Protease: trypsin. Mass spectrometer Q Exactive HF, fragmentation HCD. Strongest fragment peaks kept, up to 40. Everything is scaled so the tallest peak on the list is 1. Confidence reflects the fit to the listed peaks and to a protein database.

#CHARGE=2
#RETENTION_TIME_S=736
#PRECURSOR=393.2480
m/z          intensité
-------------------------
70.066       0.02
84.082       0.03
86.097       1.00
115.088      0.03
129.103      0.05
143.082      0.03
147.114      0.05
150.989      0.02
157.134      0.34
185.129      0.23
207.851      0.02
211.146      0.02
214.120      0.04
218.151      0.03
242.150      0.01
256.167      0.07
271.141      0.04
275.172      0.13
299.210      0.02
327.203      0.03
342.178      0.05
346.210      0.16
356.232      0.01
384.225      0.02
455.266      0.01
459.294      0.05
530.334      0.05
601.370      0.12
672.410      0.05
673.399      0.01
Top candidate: LANNILK
Match probability: 50%
Next best: IALNVAGK (10%)
More than one peptide fits the precursor and some of the fragments.
Annotated peaks, taking the likeliest candidate: 84.082 = immonium K-NH3, 86.097 = immonium L/I, 129.103 = y1-H2O, 147.114 = y1, 157.134 = a2, 185.129 = b2, 342.178 = internal NNI, 601.370 = y5, 672.410 = y6